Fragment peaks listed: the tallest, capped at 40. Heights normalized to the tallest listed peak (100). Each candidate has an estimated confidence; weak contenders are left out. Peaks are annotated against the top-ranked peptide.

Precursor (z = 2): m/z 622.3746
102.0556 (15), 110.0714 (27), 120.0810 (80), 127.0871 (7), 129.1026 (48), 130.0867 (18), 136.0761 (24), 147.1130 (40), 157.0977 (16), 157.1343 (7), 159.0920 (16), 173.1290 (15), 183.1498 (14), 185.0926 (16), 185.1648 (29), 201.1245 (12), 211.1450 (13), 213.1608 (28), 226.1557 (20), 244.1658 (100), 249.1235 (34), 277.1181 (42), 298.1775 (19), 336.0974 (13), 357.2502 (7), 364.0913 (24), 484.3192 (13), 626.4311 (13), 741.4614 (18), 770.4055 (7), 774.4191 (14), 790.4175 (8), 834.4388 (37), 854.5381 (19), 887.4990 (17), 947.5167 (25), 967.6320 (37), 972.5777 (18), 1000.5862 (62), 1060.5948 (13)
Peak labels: imm E at 102.0556; imm F at 120.0810; y1-H2O at 129.1026; y1-NH3 at 130.0867; y1 at 147.1130; internal LP-CO at 183.1498; internal LP at 211.1450; y2-H2O at 226.1557; y2 at 244.1658; a2 at 249.1235; b2 at 277.1181; y3 at 357.2502; y8++ at 484.3192; y5 at 626.4311; y6 at 741.4614; b6 at 774.4191; b7 at 887.4990; y8 at 967.6320; b8 at 1000.5862
Likeliest peptide: FELLDRILPK
Estimated probability: 99%
Theoretical neutral mass: 1242.7336 Da
Precursor mass error: +0.8 ppm
Bond coverage: 7 of 9
Neutral mass: 1242.735 Da

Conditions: Source species: Homo sapiens. The sample: method: Q Exactive, LC-MS/MS. The enzyme used for digestion was trypsin. The spectra were recorded with HCD fragmentation.